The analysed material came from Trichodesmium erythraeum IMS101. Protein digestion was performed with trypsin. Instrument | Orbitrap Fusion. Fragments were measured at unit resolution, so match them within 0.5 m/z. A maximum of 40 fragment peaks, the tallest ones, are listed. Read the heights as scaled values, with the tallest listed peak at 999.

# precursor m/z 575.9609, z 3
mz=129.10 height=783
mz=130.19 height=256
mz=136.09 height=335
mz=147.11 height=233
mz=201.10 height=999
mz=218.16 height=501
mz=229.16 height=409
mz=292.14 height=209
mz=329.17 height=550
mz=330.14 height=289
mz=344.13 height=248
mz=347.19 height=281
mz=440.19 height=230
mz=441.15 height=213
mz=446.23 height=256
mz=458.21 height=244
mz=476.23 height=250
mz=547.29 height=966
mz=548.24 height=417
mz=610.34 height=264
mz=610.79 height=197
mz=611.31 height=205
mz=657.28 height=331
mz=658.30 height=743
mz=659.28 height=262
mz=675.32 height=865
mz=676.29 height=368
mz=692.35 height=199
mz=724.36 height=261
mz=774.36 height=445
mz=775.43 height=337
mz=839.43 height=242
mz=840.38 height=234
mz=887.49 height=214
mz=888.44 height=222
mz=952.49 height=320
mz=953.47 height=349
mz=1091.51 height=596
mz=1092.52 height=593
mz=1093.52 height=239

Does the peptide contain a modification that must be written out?
No, none to report.

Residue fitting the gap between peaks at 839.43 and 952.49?
Peak-to-peak difference 113.06; matches leucine or isoleucine (L/I), residue mass 113.08.

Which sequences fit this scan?
VEDYKGFLVQAEEAK - 99%

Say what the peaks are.
129.10	y1-H2O
136.09	imm Y
147.11	y1
201.10	a2
218.16	y2
229.16	b2
344.13	b3
347.19	y3
458.21	y4-H2O
476.23	y4
547.29	y5
548.24	y5 isotope
610.34	y11++
657.28	y6-H2O
658.30	y6-NH3
659.28	y6-NH3 isotope
675.32	y6
676.29	y6 isotope
692.35	b6
774.36	y7
839.43	b7
887.49	y8
952.49	b8
1091.51	y10

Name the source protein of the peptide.
Trigger factor (tig, Q118P4), residues 124 to 138.

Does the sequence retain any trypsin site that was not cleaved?
No cut occurred after K5, so the count is 1.

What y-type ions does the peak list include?
y1, y2, y3, y4, y5, y6, y7, y8, y10 and y11.

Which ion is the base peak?
The peak at m/z 201.10 is assigned to a2, which represents the first 2 residues (VE), charge 1+, minus CO.